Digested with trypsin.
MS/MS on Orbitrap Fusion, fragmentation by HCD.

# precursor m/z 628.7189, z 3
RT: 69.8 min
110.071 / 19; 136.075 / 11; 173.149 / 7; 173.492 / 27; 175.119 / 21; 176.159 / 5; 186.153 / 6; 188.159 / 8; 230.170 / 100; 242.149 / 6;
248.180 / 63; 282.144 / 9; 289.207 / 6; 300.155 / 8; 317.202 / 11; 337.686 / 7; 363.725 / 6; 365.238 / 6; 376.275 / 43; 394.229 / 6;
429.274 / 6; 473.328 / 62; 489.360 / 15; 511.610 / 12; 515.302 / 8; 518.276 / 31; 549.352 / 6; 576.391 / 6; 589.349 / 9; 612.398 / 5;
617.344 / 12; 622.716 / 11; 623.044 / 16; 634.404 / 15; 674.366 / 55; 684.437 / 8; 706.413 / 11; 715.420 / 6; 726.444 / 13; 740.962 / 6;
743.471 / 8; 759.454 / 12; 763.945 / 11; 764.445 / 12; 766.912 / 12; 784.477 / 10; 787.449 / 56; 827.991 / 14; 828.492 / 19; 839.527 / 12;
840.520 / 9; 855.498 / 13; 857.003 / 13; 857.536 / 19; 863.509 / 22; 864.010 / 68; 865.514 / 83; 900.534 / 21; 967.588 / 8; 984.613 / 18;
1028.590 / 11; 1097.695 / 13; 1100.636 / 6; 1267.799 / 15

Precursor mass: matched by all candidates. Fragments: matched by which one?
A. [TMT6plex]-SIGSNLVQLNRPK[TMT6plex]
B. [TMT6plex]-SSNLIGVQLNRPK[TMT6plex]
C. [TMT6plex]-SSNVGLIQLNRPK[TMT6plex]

Answer: C
Matching the b and y ions to the spectrum gives 9 for A, 11 for B and 18 for C.

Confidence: 99%
Peaks accounted for: 230.17: tag ion | 242.15: internal IQ | 289.21: a1 | 317.20: b1 | 363.73: y4-NH3^2 | 376.28: y1 | 473.33: y2 | 518.28: b3 | 549.35: y7^2 | 589.35: a4 | 612.40: y3-NH3 | 617.34: b4 | 622.72: precursor-H2O^3 | 623.04: precursor-NH3^3 | 634.40: y9^2 | 674.37: b5 | 706.41: b11^2 | 726.44: y4-NH3 | 740.96: y11^2 | 743.47: y4 | 759.45: a6 | 784.48: y12^2 | 787.45: b6 | 839.53: y5-NH3 | 900.53: b7 | 967.59: y6-NH3 | 984.61: y6 | 1028.59: b8 | 1097.70: y7 | 1267.80: y9